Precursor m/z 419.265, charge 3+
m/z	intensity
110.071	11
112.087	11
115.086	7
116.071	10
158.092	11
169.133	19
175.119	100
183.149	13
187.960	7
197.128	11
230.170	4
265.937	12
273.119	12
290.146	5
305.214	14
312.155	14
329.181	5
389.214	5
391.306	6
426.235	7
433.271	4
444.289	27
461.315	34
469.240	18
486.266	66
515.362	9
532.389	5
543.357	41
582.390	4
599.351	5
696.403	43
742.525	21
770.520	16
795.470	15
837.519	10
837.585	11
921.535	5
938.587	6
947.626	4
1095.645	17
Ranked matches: {"[TMTpro]-RVPIPVDR": "99%"}
Modifications: a TMTpro tag on the N-terminus; Chemical formula: C50[13C]7H99N15[15N]2O14; Monoisotopic mass: 1254.7733 Da; Matched intensity: 72%; Bonds covered: 7 of 7; Observed mass: 1254.773 Da
Annotation: {"imm(R-NH3)": 112.087, "y1-NH3": 158.092, "internal VP-CO": 169.133, "y1": 175.119, "internal VP": 197.128, "y2-NH3": 273.119, "y2": 290.146, "intact tag": 305.214, "internal PVD": 312.155, "y3": 389.214, "b1": 461.315, "y4-NH3": 469.240, "y4": 486.266, "a2": 532.389, "b2-NH3": 543.357, "y5": 599.351, "y6": 696.403, "a4": 742.525, "b4": 770.520, "y7": 795.470}

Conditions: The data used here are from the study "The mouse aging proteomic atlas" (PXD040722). In terms of species, the sample is from Mus musculus. Sample conditions: strain: C57BL/6J; genotype: wild type; mixed in run: ages 6, 15, 24 and 30 months. The digestion used trypsin. Instrument for these spectra: Orbitrap Fusion Lumos.